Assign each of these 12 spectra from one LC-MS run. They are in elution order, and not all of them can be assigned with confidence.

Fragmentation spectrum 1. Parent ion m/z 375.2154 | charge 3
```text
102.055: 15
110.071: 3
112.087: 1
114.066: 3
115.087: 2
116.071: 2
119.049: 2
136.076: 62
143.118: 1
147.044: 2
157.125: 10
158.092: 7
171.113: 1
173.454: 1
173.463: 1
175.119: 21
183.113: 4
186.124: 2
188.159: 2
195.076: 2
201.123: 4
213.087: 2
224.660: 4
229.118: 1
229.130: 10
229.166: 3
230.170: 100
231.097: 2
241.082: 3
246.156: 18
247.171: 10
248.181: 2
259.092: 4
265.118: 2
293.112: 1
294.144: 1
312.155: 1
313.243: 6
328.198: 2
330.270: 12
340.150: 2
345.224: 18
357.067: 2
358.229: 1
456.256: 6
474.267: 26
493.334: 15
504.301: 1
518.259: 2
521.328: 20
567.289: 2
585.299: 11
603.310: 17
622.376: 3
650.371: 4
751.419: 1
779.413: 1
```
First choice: K[TMT6plex]YEEVAR (0.85)
Elemental formula: C47[13C]4H83N12[15N]O15
Precursor error: +0.7 ppm
Explained intensity: 84%
Bond coverage: 5 of 6
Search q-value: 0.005
Annotation: {"immonium E": 102.055, "immonium R-NH3": 112.087, "immonium Y": 136.076, "internal-VA-CO": 143.118, "y1-NH3": 158.092, "internal-VA": 171.113, "y1": 175.119, "internal-EV-CO": 201.123, "internal-EV": 229.118, "y2-NH3": 229.130, "cleaved tag": 230.170, "internal-EE-CO": 231.097, "internal-EE-H2O": 241.082, "y2": 246.156, "internal-EE": 259.092, "internal-YE-CO": 265.118, "internal-YE": 293.112, "y3-NH3": 328.198, "a1": 330.270, "y3": 345.224, "y4-H2O": 456.256, "y4": 474.267, "a2": 493.334, "b2-NH3": 504.301, "b2": 521.328, "y5-H2O": 585.299, "y5": 603.310, "a3": 622.376, "b3": 650.371, "a4": 751.419, "b4": 779.413}

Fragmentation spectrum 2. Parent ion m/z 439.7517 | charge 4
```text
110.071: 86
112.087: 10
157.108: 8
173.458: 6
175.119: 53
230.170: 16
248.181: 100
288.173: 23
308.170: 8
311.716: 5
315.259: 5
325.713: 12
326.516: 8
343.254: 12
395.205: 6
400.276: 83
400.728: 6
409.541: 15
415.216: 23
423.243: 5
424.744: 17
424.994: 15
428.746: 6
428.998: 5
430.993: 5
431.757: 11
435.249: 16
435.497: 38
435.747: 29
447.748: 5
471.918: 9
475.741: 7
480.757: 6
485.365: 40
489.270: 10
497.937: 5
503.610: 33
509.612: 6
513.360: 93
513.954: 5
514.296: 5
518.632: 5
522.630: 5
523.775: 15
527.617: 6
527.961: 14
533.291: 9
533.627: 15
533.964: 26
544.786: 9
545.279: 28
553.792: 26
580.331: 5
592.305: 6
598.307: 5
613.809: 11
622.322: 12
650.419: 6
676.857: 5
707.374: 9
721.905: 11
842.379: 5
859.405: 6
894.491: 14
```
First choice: [TMT6plex]-LGIHEDSQN[Deamidated]RK[TMT6plex] (0.65) / [TMT6plex]-LGIHEDSQ[Deamidated]NRK[TMT6plex] (0.15)
The doubt is over which residue is modified.
Taxon: Homo sapiens
Annotation (first sequence): {"immonium H": 110.071, "immonium R-NH3": 112.087, "cleaved tag": 230.170, "y5+++": 288.173, "a1": 315.259, "b4++": 325.713, "y6+++": 326.516, "b1": 343.254, "b2": 400.276, "y8+++": 415.216, "y5-NH3++": 423.243, "y5++": 431.757, "parent-H2O++++": 435.249, "parent-NH3++++": 435.497, "parent-NH3++++ isotope": 435.747, "b6++": 447.748, "y10+++": 471.918, "y6-NH3++": 480.757, "a3": 485.365, "y6++": 489.270, "b3": 513.360, "y7-H2O++": 544.786, "y7-NH3++": 545.279, "y7++": 553.792, "y8-NH3++": 613.809, "y8++": 622.322, "b4": 650.419, "y10++": 707.374, "b6": 894.491}

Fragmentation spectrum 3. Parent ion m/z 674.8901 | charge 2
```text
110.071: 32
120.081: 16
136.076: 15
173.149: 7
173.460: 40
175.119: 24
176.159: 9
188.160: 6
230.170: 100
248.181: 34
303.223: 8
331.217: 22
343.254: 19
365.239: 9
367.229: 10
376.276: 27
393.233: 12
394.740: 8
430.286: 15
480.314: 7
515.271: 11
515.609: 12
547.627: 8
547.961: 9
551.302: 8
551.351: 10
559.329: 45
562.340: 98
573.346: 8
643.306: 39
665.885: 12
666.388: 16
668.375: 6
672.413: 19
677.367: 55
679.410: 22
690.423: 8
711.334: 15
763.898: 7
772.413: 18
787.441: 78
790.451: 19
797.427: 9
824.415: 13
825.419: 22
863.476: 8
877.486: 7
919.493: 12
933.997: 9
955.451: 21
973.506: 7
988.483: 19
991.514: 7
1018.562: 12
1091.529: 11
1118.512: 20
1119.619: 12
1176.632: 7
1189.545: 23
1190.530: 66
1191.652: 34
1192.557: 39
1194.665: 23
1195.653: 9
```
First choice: [TMT6plex]-TVEIN[Deamidated]GEK[TMT6plex] (0.99)
Elemental formula: C53[13C]8H103N11[15N]2O20
Precursor error: +0.4 ppm
Explained intensity: 41%
Bond coverage: 6 of 7
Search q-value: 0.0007
Annotation: {"cleaved tag": 230.170, "a1": 303.223, "b1": 331.217, "y1": 376.276, "b2": 430.286, "b3": 559.329, "y3": 562.340, "parent-H2O++": 665.885, "parent-H2O++ isotope": 666.388, "b4": 672.413, "y4": 677.367, "b5": 787.441, "y5": 790.451, "y6": 919.493, "b7": 973.506, "y7": 1018.562}

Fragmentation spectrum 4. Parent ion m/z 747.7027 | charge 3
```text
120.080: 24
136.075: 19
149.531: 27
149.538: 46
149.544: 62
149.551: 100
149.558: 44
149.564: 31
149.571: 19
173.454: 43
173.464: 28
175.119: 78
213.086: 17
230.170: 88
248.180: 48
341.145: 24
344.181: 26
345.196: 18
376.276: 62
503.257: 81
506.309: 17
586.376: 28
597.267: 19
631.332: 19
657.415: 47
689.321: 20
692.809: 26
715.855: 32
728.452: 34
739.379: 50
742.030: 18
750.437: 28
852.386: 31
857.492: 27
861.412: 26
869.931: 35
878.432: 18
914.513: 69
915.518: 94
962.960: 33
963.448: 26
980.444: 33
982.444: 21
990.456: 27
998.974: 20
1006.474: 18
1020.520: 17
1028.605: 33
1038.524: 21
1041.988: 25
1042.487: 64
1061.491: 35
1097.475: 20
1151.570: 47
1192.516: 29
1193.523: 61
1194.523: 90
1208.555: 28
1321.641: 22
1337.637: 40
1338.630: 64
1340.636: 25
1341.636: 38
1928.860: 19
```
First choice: [TMT6plex]-SLGVAAEGLPDQYADGEAAR with a sodium ion in place of a proton (+21.982 Da); the site is not settled (0.90)
Taxon: Homo sapiens
Annotation: {"immonium Y": 136.075, "y1": 175.119, "cleaved tag": 230.170, "y5": 503.257, "b4": 586.376, "b5": 657.415, "y7": 689.321, "y13++": 692.809, "b6": 728.452, "parent-NH3+++": 742.030, "y8": 852.386, "b7": 857.492, "b8": 914.513, "y19++": 962.960, "y9": 980.444}

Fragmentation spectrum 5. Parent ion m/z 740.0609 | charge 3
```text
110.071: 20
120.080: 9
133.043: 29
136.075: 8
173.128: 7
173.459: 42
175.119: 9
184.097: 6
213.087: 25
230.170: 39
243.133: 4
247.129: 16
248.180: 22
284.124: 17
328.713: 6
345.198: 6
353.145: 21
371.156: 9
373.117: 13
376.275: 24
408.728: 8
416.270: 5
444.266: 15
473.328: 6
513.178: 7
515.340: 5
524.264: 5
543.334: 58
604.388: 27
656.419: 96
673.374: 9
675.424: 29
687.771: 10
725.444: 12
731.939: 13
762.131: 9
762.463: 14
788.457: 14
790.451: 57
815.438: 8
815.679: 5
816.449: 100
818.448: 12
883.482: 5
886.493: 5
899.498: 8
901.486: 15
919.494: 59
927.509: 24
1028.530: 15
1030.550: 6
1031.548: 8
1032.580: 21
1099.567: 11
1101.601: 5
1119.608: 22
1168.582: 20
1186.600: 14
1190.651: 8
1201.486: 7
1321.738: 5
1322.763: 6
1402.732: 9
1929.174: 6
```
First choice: [TMT6plex]-DVVIC[Carbamidomethyl]PDASLEDAK[Succinyl]K[TMT6plex] (0.90)
Elemental formula: C90[13C]8H162N20[15N]2O33S
Precursor error: +0.2 ppm
Explained intensity: 68%
Bond coverage: 13 of 14
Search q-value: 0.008
Taxon: Homo sapiens
Annotation: {"immonium C(cam)": 133.043, "internal-PD": 213.087, "cleaved tag": 230.170, "internal-LE": 243.133, "internal-PDA": 284.124, "b1": 345.198, "internal-PDAS": 371.156, "internal-C[Carbamidomethyl]PD": 373.117, "y1": 376.275, "a2": 416.270, "b2": 444.266, "a3": 515.340, "b3": 543.334, "y2": 604.388, "b4": 656.419, "y3": 675.424, "a5": 788.457, "y4": 790.451, "b5": 816.449, "y5-H2O": 901.486, "y5": 919.494, "b7": 1028.530, "y6": 1032.580, "b8": 1099.567, "y7-H2O": 1101.601, "y7": 1119.608, "b9-H2O": 1168.582, "b9": 1186.600, "y8": 1190.651, "y10": 1402.732}

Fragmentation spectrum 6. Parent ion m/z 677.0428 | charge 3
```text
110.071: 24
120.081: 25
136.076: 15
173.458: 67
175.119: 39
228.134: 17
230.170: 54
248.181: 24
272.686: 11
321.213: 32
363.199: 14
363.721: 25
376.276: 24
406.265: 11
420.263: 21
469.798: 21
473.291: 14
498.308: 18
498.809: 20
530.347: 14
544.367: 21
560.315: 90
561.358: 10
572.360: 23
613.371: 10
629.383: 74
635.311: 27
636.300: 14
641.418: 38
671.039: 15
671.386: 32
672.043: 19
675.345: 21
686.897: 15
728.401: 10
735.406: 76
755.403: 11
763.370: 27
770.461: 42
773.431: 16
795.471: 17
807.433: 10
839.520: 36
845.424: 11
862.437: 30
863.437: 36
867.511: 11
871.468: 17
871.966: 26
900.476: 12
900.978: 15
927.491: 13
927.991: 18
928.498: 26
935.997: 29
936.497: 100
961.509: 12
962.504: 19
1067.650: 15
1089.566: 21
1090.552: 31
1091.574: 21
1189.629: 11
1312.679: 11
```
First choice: [TMT6plex]-GFFSSLK[TMT6plex]EN[Deamidated]GSQLR (0.99)
Elemental formula: C85[13C]8H147N21[15N]2O27
Precursor error: +1.0 ppm
Explained intensity: 24%
Bond coverage: 7 of 13
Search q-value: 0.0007
Taxon: Homo sapiens
Annotation: {"immonium F": 120.081, "y1": 175.119, "cleaved tag": 230.170, "a2": 406.265, "y5": 560.315, "b7++": 613.371, "parent-H2O+++": 671.039, "y6": 675.345, "b9++": 735.406, "b11++": 807.433, "b12++": 871.468, "y13++": 871.966}

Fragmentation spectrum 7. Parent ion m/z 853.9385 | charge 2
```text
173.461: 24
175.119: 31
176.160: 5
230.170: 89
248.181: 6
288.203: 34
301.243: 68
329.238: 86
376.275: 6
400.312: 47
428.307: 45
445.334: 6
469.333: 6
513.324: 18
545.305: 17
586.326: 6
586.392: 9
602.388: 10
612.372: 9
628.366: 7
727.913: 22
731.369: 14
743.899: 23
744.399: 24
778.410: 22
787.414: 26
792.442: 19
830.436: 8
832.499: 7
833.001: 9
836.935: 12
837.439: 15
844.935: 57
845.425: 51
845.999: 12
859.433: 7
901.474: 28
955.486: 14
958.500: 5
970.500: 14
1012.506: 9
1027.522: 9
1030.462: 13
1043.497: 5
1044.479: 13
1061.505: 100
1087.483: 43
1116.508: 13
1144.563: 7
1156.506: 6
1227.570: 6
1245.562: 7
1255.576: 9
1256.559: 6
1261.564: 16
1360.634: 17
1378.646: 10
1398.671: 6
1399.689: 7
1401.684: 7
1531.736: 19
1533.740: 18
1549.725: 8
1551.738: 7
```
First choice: [TMT6plex]-VVW[Dioxidation]C[Carbamidomethyl]AVGEQELR (0.90)
Elemental formula: C71[13C]4H120N19[15N]O23S
Precursor error: -2.1 ppm
Explained intensity: 59%
Bond coverage: 9 of 11
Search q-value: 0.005
Taxon: Homo sapiens
Annotation: {"y1": 175.119, "cleaved tag": 230.170, "y2": 288.203, "a1": 301.243, "b1": 329.238, "a2": 400.312, "b2": 428.307, "y4": 545.305, "b3-H2O": 628.366, "y6": 731.369, "y7": 830.436, "parent-H2O++": 844.935, "parent-NH3++": 845.425, "b5-H2O": 859.433, "y8": 901.474, "b6-H2O": 958.500, "y9-H2O": 1043.497, "y9-NH3": 1044.479, "y9": 1061.505, "b8-H2O": 1144.563, "y10-H2O": 1261.564, "y11-H2O": 1360.634, "y11": 1378.646}

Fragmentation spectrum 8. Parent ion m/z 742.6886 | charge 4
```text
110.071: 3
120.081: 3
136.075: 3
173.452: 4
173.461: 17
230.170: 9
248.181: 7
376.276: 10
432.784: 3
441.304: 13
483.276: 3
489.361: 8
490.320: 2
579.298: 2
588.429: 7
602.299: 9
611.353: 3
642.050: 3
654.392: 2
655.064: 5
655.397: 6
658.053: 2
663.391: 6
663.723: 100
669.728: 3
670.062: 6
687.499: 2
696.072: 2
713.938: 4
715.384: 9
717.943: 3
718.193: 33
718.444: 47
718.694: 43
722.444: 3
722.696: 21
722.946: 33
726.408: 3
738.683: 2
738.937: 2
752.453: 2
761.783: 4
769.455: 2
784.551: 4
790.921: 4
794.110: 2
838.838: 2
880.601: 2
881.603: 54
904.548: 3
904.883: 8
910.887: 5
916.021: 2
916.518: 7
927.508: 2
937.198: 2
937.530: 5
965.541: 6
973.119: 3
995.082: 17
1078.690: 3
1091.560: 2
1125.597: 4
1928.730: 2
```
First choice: [TMT6plex]-EQDLPLAEAVRPK[TMT6plex]T[Phospho]PPVVIK[TMT6plex] (0.95)
Elemental formula: C124[13C]12H231N29[15N]3O38P
Precursor error: +2.5 ppm
Explained intensity: 47%
Bond coverage: 10 of 19
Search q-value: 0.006
Taxon: Homo sapiens
Annotation: {"cleaved tag": 230.170, "y1": 376.276, "y6++": 441.304, "y2": 489.361, "y3": 588.429, "b3": 602.299, "y4": 687.499, "b4": 715.384, "parent-H3PO4++++": 718.193, "parent-H3PO4++++ isotope": 718.444, "parent-H3PO4++++ 2nd isotope": 718.694, "b11++": 726.408, "y5": 784.551, "b17+++": 794.110, "y6": 881.603, "y14-H3PO4++": 973.119, "b14-H3PO4++": 995.082, "b8": 1125.597}

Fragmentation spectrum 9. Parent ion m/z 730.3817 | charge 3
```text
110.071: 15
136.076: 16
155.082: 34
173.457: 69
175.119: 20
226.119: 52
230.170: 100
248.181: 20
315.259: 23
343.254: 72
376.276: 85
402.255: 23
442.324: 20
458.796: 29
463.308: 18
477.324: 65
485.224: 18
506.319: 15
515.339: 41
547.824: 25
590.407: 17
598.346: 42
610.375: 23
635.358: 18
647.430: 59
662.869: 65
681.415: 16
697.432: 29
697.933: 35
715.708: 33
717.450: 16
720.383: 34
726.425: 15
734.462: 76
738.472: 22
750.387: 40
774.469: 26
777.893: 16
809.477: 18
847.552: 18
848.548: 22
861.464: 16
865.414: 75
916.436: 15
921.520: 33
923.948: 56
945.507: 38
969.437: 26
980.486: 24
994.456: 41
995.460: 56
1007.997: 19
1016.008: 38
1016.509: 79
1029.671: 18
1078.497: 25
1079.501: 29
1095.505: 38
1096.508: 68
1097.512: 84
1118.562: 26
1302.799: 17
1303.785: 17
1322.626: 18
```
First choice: no peptide assigned

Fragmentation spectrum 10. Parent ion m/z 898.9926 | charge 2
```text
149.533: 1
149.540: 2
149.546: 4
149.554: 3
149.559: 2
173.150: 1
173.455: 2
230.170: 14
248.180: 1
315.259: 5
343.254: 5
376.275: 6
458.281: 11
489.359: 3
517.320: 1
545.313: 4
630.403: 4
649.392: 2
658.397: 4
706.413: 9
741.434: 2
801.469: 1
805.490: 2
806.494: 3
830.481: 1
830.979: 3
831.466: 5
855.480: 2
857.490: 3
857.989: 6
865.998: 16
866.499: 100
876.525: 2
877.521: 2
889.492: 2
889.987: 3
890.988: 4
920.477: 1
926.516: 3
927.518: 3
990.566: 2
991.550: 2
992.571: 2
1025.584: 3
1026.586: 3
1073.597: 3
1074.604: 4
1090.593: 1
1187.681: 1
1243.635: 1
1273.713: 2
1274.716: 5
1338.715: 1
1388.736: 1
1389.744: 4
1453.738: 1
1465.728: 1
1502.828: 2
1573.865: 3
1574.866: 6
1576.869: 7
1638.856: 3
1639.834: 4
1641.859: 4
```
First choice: [TMT6plex]-IDSLM[Oxidation]N[Deamidated]AVGC[Carbamidomethyl]LK[TMT6plex] as its M+1 isotope (0.85)
Elemental formula: C71[13C]8H136N16[15N]2O24S2
Explained intensity: 28%
Bond coverage: 11 of 11
Taxon: Homo sapiens
Annotation: {"cleaved tag": 230.170, "a1": 315.259, "b1": 343.254, "y1": 376.275, "b2": 458.281, "y2": 489.359, "a3": 517.320, "b3": 545.313, "a4": 630.403, "y3": 649.392, "b4": 658.397, "y4": 706.413, "b5-CH4SO": 741.434, "y5": 805.490, "y5 isotope": 806.494, "y6": 876.525, "y6 isotope": 877.521, "parent-H2O++": 889.492, "parent-NH3++": 889.987, "b6": 920.477, "y7": 991.550, "y10": 1338.715, "y11": 1453.738}

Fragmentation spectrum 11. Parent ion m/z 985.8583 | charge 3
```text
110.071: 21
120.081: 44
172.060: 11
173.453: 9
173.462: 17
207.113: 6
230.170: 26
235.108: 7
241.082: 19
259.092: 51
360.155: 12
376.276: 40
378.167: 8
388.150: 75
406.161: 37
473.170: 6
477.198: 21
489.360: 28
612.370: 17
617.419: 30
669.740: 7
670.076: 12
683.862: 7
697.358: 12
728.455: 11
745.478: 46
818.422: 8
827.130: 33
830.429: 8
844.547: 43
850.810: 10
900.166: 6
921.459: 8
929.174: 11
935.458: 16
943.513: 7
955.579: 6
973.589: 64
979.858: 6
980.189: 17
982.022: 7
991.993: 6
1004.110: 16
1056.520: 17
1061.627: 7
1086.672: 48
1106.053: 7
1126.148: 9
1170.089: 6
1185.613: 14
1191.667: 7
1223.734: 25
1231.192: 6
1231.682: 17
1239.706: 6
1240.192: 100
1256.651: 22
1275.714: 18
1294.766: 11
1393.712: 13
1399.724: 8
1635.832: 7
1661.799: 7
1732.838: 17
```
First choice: [TMT6plex]-ASFAPMEDK[Succinyl]LNQAHLEVQQLK[TMT6plex] (0.35)
Annotation: {"immonium H": 110.071, "immonium F": 120.081, "internal-SF-CO": 207.113, "cleaved tag": 230.170, "internal-SF": 235.108, "y1": 376.276, "internal-PMED": 473.170, "y2": 489.360, "y8++": 612.370, "y3": 617.419, "y4-NH3": 728.455, "y4": 745.478, "y5": 844.547, "b14++": 935.458, "y6-H2O": 955.579, "y6": 973.589, "parent-H2O+++": 979.858, "parent-NH3+++": 980.189, "b15++": 991.993, "b16++": 1056.520, "y7": 1086.672, "b17++": 1106.053, "b18++": 1170.089, "y8": 1223.734, "y9": 1294.766, "b12": 1661.799, "b13": 1732.838}

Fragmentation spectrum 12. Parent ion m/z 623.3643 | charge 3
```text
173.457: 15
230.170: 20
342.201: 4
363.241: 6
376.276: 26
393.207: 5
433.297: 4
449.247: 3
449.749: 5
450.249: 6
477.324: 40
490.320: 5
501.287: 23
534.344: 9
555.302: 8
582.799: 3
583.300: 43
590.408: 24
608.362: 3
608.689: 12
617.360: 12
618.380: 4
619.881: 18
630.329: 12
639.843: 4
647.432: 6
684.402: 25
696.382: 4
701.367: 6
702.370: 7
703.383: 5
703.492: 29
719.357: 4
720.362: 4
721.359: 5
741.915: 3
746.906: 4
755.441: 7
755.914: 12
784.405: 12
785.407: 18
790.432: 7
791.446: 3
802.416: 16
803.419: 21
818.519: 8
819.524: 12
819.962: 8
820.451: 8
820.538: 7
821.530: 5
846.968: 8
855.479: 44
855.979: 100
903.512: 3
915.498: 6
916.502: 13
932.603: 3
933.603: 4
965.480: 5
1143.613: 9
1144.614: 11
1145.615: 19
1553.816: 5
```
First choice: [TMT6plex]-GVDEATIIDILTK[TMT6plex] plus a sodium ion in place of a proton (+21.982 Da), site not determined (0.90)
Taxon: Homo sapiens
Annotation: {"cleaved tag": 230.170, "y1": 376.276, "y2": 477.324, "b3": 501.287, "y3": 590.408, "parent-H2O+++": 617.360, "y9++": 619.881, "b4": 630.329, "y10++": 684.402, "b5": 701.367, "y4": 703.492, "y11++": 741.915, "b6-H2O": 784.405, "y12++": 791.446, "b6": 802.416, "b7": 915.498}

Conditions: The sample was prepared from Homo sapiens. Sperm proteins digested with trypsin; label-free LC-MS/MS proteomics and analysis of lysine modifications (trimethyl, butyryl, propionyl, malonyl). Recorded for this sample: material: sperm from semen; clinical group: normal. Peptides were generated by digestion with trypsin. MS instrument: Orbitrap Fusion | fragmentation: HCD.